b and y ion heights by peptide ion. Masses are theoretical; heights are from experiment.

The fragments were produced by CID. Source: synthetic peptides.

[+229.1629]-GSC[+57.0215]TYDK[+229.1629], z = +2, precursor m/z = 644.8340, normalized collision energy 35
mz[287.192] = 0.01 b1
mz[374.224] = 0.02 b2
mz[376.276] = 0.57 y1
mz[378.210] = 0.01 y4^2+
mz[458.226] = 0.01 y5^2+
mz[491.303] = 0.06 y2
mz[501.742] = 0.03 y6^2+
mz[534.254] = 0.04 b3
mz[635.302] = 1.00 b4
mz[654.366] = 0.03 y3
mz[755.414] = 0.04 y4
mz[798.365] = 0.05 b5
mz[913.392] = 0.64 b6
mz[915.444] = 0.04 y5
mz[1002.476] = 0.03 y6

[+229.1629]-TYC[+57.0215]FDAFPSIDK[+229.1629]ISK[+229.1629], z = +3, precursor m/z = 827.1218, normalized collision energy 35
mz[331.218] = 0.07 b1
mz[376.276] = 0.08 y1
mz[463.308] = 0.19 y2
mz[467.328] = 1.00 y4^2+
mz[494.281] = 0.07 b2
mz[524.842] = 0.06 y5^2+
mz[576.392] = 0.14 y3
mz[581.384] = 0.08 y6^2+
mz[624.900] = 0.02 y7^2+
mz[654.312] = 0.11 b3
mz[673.426] = 0.78 y8^2+
mz[746.961] = 0.18 y9^2+
mz[782.479] = 0.68 y10^2+
mz[801.380] = 0.06 b4
mz[839.993] = 0.07 y11^2+
mz[913.527] = 0.12 y12^2+
mz[916.407] = 0.72 b5
mz[933.650] = 0.10 y4
mz[952.487] = 0.25 b12^2+
mz[987.444] = 0.30 b6
mz[993.542] = 0.14 y13^2+
mz[1009.029] = 0.19 b13^2+
mz[1048.677] = 0.11 y5
mz[1052.545] = 0.08 b14^2+
mz[1075.074] = 0.25 y14^2+
mz[1134.513] = 0.39 b7
mz[1161.761] = 0.79 y6
mz[1231.566] = 0.01 b8
mz[1248.793] = 0.04 y7
mz[1318.598] = 0.02 b9
mz[1345.846] = 0.24 y8
mz[1431.682] = 0.02 b10
mz[1492.914] = 0.03 y9
mz[1546.708] = 0.22 b11
mz[1563.951] = 0.02 y10

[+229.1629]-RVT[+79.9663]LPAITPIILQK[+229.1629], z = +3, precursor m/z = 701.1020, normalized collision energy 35
mz[243.174] = 0.10 b2^2+
mz[309.213] = 0.02 y3^2+
mz[333.681] = 0.03 b3^2+
mz[365.755] = 0.05 y4^2+
mz[376.276] = 0.63 y1
mz[386.271] = 0.03 b1
mz[390.223] = 0.08 b4^2+
mz[438.749] = 0.03 b5^2+
mz[470.823] = 0.43 y6^2+
mz[474.267] = 0.19 b6^2+
mz[485.340] = 0.02 b2
mz[504.334] = 0.78 y2
mz[521.347] = 0.10 y7^2+
mz[530.810] = 0.41 b7^2+
mz[577.889] = 0.02 y8^2+
mz[581.333] = 0.14 b8^2+
mz[613.408] = 0.02 y9^2+
mz[617.418] = 0.90 y3
mz[629.860] = 0.10 b9^2+
mz[661.934] = 0.52 y10^2+
mz[666.354] = 0.10 b3
mz[686.402] = 0.86 b10^2+
mz[718.476] = 0.16 y11^2+
mz[730.502] = 0.52 y4
mz[742.944] = 1.00 b11^2+
mz[779.438] = 0.25 b4
mz[799.486] = 0.75 b12^2+
mz[808.983] = 0.03 y12^2+
mz[843.586] = 0.14 y5
mz[858.517] = 0.02 y13^2+
mz[863.515] = 0.41 b13^2+
mz[940.639] = 0.87 y6
mz[947.528] = 0.05 b6
mz[1041.687] = 0.24 y7
mz[1060.612] = 0.14 b7
mz[1154.771] = 0.06 y8
mz[1161.659] = 0.08 b8
mz[1322.861] = 0.13 y10
mz[1371.796] = 0.02 b10
mz[1484.880] = 0.02 b11

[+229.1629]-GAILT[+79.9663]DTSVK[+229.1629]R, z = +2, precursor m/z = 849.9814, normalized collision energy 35
mz[287.192] = 0.03 b1
mz[358.229] = 0.10 b2
mz[410.266] = 0.02 y5^2+
mz[471.313] = 0.17 b3
mz[532.377] = 0.07 y2
mz[558.287] = 0.03 y7^2+
mz[584.397] = 0.14 b4
mz[614.829] = 0.02 y8^2+
mz[631.445] = 0.13 y3
mz[671.371] = 0.08 y9^2+
mz[706.889] = 0.08 y10^2+
mz[718.477] = 0.13 y4
mz[762.926] = 0.18 b10^2+
mz[765.411] = 0.09 b5
mz[819.525] = 1.00 y5
mz[880.438] = 0.24 b6
mz[934.552] = 0.37 y6
mz[981.486] = 0.01 b7
mz[1068.518] = 0.01 b8
mz[1115.566] = 0.04 y7
mz[1167.586] = 0.02 b9
mz[1228.650] = 0.05 y8
mz[1341.734] = 0.03 y9
mz[1524.844] = 0.07 b10

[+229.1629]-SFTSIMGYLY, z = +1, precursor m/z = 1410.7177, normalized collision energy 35
mz[464.271] = 0.02 b2
mz[565.318] = 0.04 b3
mz[652.350] = 0.14 b4
mz[765.434] = 0.17 b5
mz[896.475] = 0.22 b6
mz[953.496] = 0.23 b7
mz[1116.560] = 0.72 b8
mz[1229.644] = 1.00 b9

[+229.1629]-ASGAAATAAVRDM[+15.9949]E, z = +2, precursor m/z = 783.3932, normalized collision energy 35
mz[301.207] = 0.16 b1
mz[388.239] = 0.12 b2
mz[410.123] = 0.01 y3
mz[445.261] = 0.14 b3
mz[516.298] = 0.30 b4
mz[566.224] = 0.08 y4
mz[578.835] = 0.28 b11^2+
mz[587.335] = 0.54 b5
mz[589.777] = 0.01 y12^2+
mz[636.349] = 1.00 b12^2+
mz[658.372] = 0.28 b6
mz[665.292] = 0.09 y5
mz[709.867] = 0.24 b13^2+
mz[736.329] = 0.12 y6
mz[759.420] = 0.20 b7
mz[807.367] = 0.07 y7
mz[830.457] = 0.20 b8
mz[901.494] = 0.36 b9
mz[908.414] = 0.13 y8
mz[979.451] = 0.15 y9
mz[1000.562] = 0.26 b10
mz[1050.488] = 0.16 y10
mz[1121.526] = 0.04 y11
mz[1178.547] = 0.10 y12
mz[1265.579] = 0.18 y13
mz[1271.691] = 0.03 b12

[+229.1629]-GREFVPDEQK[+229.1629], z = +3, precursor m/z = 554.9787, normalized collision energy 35
mz[222.150] = 0.01 b2^2+
mz[287.192] = 0.04 b1
mz[360.206] = 0.05 b4^2+
mz[376.276] = 0.11 y1
mz[409.740] = 0.11 b5^2+
mz[423.232] = 0.13 y5^2+
mz[458.266] = 0.05 b6^2+
mz[472.766] = 0.01 y6^2+
mz[504.334] = 0.11 y2
mz[515.780] = 1.00 b7^2+
mz[546.300] = 0.01 y7^2+
mz[572.335] = 0.01 b3
mz[580.301] = 0.12 b8^2+
mz[633.377] = 0.36 y3
mz[644.330] = 0.05 b9^2+
mz[719.404] = 0.02 b4
mz[748.404] = 0.04 y4
mz[818.472] = 0.08 b5
mz[845.457] = 0.12 y5
mz[1091.593] = 0.01 y7

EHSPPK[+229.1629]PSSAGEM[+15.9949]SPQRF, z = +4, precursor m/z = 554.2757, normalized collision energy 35
mz[166.086] = 0.01 y1
mz[267.109] = 0.04 b2
mz[274.153] = 0.10 y4^2+
mz[317.669] = 0.04 y5^2+
mz[322.187] = 0.06 y2
mz[354.141] = 0.04 b3
mz[391.187] = 0.10 y6^2+
mz[392.879] = 0.03 b9^3+
mz[416.558] = 0.02 b10^3+
mz[435.565] = 0.09 b11^3+
mz[450.246] = 0.04 y3
mz[451.194] = 0.02 b4
mz[453.256] = 0.21 b6^2+
mz[455.708] = 0.02 y7^2+
mz[478.579] = 0.12 b12^3+
mz[484.219] = 0.07 y8^2+
mz[501.782] = 0.04 b7^2+
mz[519.737] = 0.04 y9^2+
mz[527.591] = 0.61 b13^3+
mz[545.298] = 1.00 b8^2+
mz[548.246] = 0.11 b5
mz[588.814] = 0.06 b9^2+
mz[606.769] = 0.04 y11^2+
mz[620.987] = 0.06 y15^3+
mz[624.333] = 0.14 b10^2+
mz[631.638] = 0.10 b16^3+
mz[634.331] = 0.29 y5
mz[649.998] = 0.06 y16^3+
mz[652.843] = 0.09 b11^2+
mz[655.296] = 0.17 y12^2+
mz[683.672] = 0.28 b17^3+
mz[717.365] = 0.27 b12^2+
mz[781.366] = 0.08 y6
mz[790.882] = 0.07 b13^2+
mz[834.398] = 0.10 b14^2+
mz[967.430] = 0.01 y8

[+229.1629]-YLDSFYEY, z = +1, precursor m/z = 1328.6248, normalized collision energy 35
mz[393.234] = 0.05 b1
mz[506.318] = 0.09 b2
mz[621.345] = 0.67 b3
mz[708.377] = 0.22 b4
mz[855.445] = 0.45 b5
mz[1018.508] = 0.54 b6
mz[1147.551] = 1.00 b7